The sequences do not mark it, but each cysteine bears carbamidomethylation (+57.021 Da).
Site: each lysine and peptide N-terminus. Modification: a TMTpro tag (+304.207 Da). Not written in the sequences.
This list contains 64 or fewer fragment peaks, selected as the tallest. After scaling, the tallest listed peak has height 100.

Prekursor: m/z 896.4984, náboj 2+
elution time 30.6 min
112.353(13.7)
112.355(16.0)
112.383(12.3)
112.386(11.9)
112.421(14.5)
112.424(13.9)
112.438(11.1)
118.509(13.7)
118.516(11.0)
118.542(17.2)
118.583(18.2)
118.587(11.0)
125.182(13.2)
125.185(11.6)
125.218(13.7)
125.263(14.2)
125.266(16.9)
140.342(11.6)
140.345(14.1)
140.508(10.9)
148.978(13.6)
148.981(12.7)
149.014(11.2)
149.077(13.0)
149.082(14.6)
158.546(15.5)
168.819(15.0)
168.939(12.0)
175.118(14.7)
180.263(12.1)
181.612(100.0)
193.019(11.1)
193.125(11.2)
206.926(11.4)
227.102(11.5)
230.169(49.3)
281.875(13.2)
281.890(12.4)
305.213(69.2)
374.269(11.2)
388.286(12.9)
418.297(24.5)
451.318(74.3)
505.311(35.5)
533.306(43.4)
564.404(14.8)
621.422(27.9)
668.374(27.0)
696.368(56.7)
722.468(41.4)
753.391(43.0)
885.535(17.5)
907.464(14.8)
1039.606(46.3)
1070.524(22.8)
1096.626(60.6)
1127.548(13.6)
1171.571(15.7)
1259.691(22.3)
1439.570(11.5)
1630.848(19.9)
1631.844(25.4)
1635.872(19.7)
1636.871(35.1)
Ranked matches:
#1 PMYGPGYTGLK 0.99
Formula: C71[13C]14H132N14[15N]4O21S; Matched intensity: 45%; Cleavages seen: 8 of 10; Precursor neutral mass: 1790.982 Da; Residues the ladder does not order: P1-M2, P5-G6
Peak labels: {"tag ion": 305.21, "a1+": 374.27, "y1+": 451.32, "a2+": 505.31, "b2+": 533.31, "y2+": 564.40, "y3+": 621.42, "a3+": 668.37, "b3+": 696.37, "y4+": 722.47, "b4+": 753.39, "y5+": 885.54, "b6+": 907.46, "y7+": 1039.61, "b7+": 1070.52, "y8+": 1096.63, "b8+": 1171.57, "y9+": 1259.69}

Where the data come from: The sample was sourced from Homo sapiens. The sample: material: Merkel cell carcinoma cells. The digest was prepared with trypsin. MS instrument: Orbitrap Eclipse | fragmentation: HCD.